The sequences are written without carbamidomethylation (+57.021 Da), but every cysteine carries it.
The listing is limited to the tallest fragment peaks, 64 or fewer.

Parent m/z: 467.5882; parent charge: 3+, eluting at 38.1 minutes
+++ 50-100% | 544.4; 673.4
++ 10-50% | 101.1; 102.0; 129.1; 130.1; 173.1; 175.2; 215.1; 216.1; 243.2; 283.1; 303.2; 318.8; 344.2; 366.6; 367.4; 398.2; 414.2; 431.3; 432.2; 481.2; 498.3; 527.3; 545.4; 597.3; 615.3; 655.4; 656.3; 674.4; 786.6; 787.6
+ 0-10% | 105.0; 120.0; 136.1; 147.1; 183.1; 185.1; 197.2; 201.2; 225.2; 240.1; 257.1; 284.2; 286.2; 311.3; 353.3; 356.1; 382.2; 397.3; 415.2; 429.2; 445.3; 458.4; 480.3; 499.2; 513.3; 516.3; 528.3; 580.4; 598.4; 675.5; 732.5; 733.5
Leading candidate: SQQATVLELQQR [confident]
Mods: none | Monoisotopic mass: 1399.7419 Da | Cleavages seen: 9 of 11 | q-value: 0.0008 | Taxon: Toxoplasma gondii | Measured neutral mass: 1399.743 Da | Order not fixed by the main ion series: S1-Q2, A4-T5
Fragment matches:
| m/z | ion |
|---|---|
| 673.4 | y5 |
| 544.4 | y4 |
| 431.3 | y3 |
| 786.6 | y6 |
| 674.4 | y5 isotope |
| 597.3 | b6-H2O |
| 655.4 | y5-H2O |
| 498.3 | b5-H2O |
| 545.4 | y4 isotope |
| 175.2 | y1 |
| 303.2 | y2 |
| 787.6 | y6 isotope |
| 432.2 | y3 isotope |
| 344.2 | b3 |
| 216.1 | b2 |
| 615.3 | b6 |
| 656.3 | y5-H2O isotope |
| 414.2 | y3-NH3 |
| 398.2 | b4-NH3 |
| 286.2 | y2-NH3 |
| 598.4 | b6-H2O isotope |
| 516.3 | b5 |
| 429.2 | b8++ |

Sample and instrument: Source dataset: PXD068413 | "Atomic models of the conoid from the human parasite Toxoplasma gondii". Species of origin: Toxoplasma gondii. Proteins were cut into peptides with trypsin. Acquisition instrument: Orbitrap Eclipse. Fragments were measured at unit resolution, so match them within 0.5 m/z.